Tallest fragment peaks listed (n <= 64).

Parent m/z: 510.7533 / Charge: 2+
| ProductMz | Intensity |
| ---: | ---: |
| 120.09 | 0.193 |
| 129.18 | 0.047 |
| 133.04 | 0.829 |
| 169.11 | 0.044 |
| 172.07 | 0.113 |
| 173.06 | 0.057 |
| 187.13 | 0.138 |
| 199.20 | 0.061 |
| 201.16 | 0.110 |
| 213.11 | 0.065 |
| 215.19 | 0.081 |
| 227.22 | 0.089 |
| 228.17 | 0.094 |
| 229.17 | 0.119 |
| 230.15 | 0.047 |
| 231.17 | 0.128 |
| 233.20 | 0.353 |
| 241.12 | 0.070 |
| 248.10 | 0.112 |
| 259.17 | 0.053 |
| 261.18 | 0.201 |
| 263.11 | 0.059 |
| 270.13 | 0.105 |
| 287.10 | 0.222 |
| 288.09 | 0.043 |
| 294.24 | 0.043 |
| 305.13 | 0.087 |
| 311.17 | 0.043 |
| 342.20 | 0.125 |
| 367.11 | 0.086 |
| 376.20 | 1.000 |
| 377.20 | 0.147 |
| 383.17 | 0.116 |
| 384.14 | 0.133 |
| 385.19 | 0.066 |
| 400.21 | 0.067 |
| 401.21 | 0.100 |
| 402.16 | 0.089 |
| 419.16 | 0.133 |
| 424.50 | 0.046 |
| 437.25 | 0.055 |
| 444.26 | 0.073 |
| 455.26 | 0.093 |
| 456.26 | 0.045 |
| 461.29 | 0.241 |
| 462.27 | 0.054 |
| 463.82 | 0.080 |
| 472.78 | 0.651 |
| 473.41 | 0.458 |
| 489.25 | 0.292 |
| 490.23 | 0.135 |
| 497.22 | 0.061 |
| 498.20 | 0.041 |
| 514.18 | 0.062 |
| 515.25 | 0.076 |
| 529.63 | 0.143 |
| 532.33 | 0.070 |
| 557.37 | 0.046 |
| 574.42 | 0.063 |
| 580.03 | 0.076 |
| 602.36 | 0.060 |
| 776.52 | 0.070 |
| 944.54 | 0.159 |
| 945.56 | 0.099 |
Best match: LFDILNGDN
Confidence: near certain
Lower-ranked matches: none in contention
Mods: none; Molecular formula: C45H69N11O16; Monoisotopic mass: 1019.4924 Da; Share of listed intensity explained: 48%; Cleavages seen: 7 of 8; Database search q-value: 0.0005; Protein match: Peptidase M23 (Ccel_2548, B8I6B1); Residues: 277-285; Neutral mass: 1019.492 Da
Labelled peaks:
m/z 133.04: y1
m/z 248.10: y2
m/z 305.13: y3
m/z 419.16: y4
m/z 532.33: y5
m/z 261.18: b2
m/z 376.20: b3
m/z 489.25: b4
m/z 602.36: b5
m/z 231.17: y2-NH3
m/z 287.10: y3-H2O
m/z 514.18: y5-H2O
m/z 515.25: y5-NH3
m/z 233.20: a2
m/z 461.29: a4
m/z 574.42: a5
m/z 120.09: imm. F
m/z 377.20: b3 isotope

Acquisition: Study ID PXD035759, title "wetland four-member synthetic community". Experimental condition: organism: Ruminiclostridium cellulolyticum + Desulfovibrio vulgaris + Methanospirillum hungatei + Methanosaeta concilii; strain: H10 + Hildenborough + JF-1 + GP6; material: cells (quad-culture cell pellet); medium: modified VM medium with 10 g/L cellulose. Protease: trypsin. Fragment spectra were generated by HCD and measured on LTQ Orbitrap Elite. Fragment tolerance: 0.5 m/z.